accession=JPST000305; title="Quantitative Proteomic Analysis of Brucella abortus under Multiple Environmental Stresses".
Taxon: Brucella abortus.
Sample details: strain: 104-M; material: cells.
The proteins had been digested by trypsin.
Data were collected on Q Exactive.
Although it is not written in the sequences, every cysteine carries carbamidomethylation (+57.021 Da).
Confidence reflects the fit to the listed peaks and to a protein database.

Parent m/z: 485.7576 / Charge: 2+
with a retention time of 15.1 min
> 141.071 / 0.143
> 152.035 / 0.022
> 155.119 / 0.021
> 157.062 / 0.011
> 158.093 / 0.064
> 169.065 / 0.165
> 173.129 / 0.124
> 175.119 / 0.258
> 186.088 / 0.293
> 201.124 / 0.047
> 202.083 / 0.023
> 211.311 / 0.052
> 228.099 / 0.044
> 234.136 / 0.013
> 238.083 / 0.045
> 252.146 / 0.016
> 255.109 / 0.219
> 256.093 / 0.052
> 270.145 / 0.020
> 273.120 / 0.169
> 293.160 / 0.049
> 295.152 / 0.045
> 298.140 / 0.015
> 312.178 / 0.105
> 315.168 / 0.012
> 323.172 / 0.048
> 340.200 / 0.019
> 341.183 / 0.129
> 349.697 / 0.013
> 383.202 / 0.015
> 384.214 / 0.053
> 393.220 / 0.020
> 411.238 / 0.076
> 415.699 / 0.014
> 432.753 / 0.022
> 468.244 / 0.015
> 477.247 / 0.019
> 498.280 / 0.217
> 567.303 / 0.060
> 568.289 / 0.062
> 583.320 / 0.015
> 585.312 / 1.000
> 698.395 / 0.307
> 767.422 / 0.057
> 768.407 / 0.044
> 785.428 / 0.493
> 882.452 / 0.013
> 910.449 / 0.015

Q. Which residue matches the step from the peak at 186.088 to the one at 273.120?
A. The two peaks differ by 87.032; this matches serine (S), residue mass 87.032.

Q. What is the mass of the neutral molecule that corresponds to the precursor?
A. M = (m/z − 1.00728) × 2 = 969.501 Da.

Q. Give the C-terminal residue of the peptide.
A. Arginine, symbol R.

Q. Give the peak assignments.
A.
y_5: 585.31
y_7: 785.43
y_6: 698.40
b_2: 186.09
y_1: 175.12
b_3-H2O: 255.11
y_4: 498.28
b_3: 273.12
SL-CO internal: 173.13
y_2: 312.18
a_2: 158.09
y_5-NH3: 568.29
y_5-H2O: 567.30
y_7-H2O: 767.42
y_7-H2O++: 384.21
b_3-NH3: 256.09
y_5++: 293.16
SL internal: 201.12
y_2-NH3: 295.15
y_7-NH3: 768.41
NS internal: 202.08
y_7++: 393.22
p-NH3++: 477.25
y_8-NH3: 882.45
NSL internal: 315.17

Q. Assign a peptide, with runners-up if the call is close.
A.
  ANSLSSVHR	99%

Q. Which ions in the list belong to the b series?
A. b2 and b3.

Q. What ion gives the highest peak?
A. The signal at m/z 585.312 is annotated y_5: the last 5 residues (SSVHR), charge 1+.

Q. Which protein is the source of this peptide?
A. Uncharacterized protein (BruAb1_1798, Q57B70), residues 296 to 304.